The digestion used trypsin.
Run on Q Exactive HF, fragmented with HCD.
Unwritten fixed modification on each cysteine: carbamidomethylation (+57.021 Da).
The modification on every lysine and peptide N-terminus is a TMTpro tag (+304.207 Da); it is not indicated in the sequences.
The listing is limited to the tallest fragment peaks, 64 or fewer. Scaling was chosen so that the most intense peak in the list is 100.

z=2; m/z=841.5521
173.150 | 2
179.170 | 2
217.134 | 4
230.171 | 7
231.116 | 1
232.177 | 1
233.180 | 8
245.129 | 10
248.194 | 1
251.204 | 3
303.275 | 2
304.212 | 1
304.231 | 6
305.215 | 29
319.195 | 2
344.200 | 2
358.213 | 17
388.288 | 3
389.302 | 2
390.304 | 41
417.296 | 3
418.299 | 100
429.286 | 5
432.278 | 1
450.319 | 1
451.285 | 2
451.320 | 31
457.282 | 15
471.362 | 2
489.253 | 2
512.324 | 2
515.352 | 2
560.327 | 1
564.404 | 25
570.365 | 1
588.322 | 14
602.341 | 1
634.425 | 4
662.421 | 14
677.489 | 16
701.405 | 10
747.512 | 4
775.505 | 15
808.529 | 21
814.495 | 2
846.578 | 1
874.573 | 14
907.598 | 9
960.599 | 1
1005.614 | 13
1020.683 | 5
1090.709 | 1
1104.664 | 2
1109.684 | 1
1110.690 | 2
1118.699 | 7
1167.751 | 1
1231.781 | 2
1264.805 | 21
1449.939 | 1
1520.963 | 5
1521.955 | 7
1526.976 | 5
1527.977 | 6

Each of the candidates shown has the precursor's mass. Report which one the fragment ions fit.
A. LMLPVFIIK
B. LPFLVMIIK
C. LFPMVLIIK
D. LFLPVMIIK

B; LPFLVMIIK. Matching the b and y ions to the spectrum gives 10 for A, 16 for B, 10 for C and 12 for D.

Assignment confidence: secure
Ion assignments:
b1	418.299
a1	390.304
y1	451.320
intact tag	305.215
y2	564.404
y8	1264.805
y4	808.529
int PFL	358.213
y3	677.489
b4	775.505
int PFLV	457.282
b5	874.573
b3	662.421
int PFLVM	588.322
b6	1005.614
int PF	245.129
int PFLVMI	701.405
y5	907.598
b7	1118.699
y6	1020.683
a3	634.425
a4	747.512
int PF-CO	217.134
b8	1231.781
b2	515.352
int LVM	344.200
a5	846.578
y7	1167.751
int VM	231.116
a7	1090.709